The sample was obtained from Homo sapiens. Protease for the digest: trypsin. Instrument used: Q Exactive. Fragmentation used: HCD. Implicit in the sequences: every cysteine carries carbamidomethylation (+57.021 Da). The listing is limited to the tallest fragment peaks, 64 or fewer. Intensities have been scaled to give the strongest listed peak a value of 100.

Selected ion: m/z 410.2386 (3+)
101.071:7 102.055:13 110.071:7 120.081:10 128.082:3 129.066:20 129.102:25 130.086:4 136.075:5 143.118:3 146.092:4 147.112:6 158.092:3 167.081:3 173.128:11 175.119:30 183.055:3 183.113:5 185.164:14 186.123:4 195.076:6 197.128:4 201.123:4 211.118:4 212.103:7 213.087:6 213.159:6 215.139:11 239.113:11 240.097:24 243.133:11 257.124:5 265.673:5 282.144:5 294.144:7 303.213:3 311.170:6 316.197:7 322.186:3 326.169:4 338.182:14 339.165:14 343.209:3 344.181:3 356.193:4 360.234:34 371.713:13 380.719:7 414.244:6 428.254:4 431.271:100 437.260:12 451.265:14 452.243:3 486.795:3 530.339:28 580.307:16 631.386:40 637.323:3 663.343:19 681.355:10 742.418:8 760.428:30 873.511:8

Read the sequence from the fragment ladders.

The neutral mass is 1227.694 Da for the 3+ precursor at m/z 410.2386.

The y series goes from the C-terminus, and its starting value is water plus a proton (19.018):
y1 175.119: +156.101 = R
y2 303.213: +128.094 = K
y3 360.234: +57.021 = G
y4 431.271: +71.037 = A
y5 530.339: +99.068 = V
y6 631.386: +101.047 = T
y7 760.428: +129.042 = E
y8 873.511: +113.083 = L/I
Gap from the last y ion to MH+: 355.19 = a gap of unknown composition

Start at 1.007 (a proton) and follow the b series from the N-terminus:
b2 257.124: +256.117 = a mass that would fit Q + Q
b3 356.193: +99.069 = V

Reading, N- to C-terminus: [256.117]VLETVAGKR (unresolved stretches are given as masses). Read L as L or I.

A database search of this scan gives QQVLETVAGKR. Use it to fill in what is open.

Gap 256.117 -> QQ (256.117)
Peptide mass: 1227.694 Da (calculated).

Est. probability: 99%
Peak labels: 101.071 (a1), 102.055 (E immonium), 129.066 (int AG), 158.092 (y1-NH3), 173.128 (int TV-CO), 175.119 (y1), 183.113 (int TV-H2O), 185.164 (int VL-CO), 186.123 (int GK), 201.123 (int TV), 213.159 (int VL), 215.139 (int LE-CO), 239.113 (b2-H2O), 240.097 (b2-NH3), 243.133 (int LE), 257.124 (b2), 265.673 (y5++), 303.213 (y2), 316.197 (y6++), 326.169 (int LET-H2O), 338.182 (b3-H2O), 339.165 (b3-NH3), 343.209 (y3-NH3), 344.181 (int LET), 356.193 (b3), 360.234 (y3), 371.713 (y7-H2O++), 380.719 (y7++), 414.244 (y4-NH3), 428.254 (y8-H2O++), 431.271 (y4), 437.260 (y8++), 451.265 (b4-H2O), 486.795 (y9++), 530.339 (y5), 580.307 (b5-H2O), 631.386 (y6), 681.355 (b6-H2O), 742.418 (y7-H2O), 760.428 (y7), 873.511 (y8)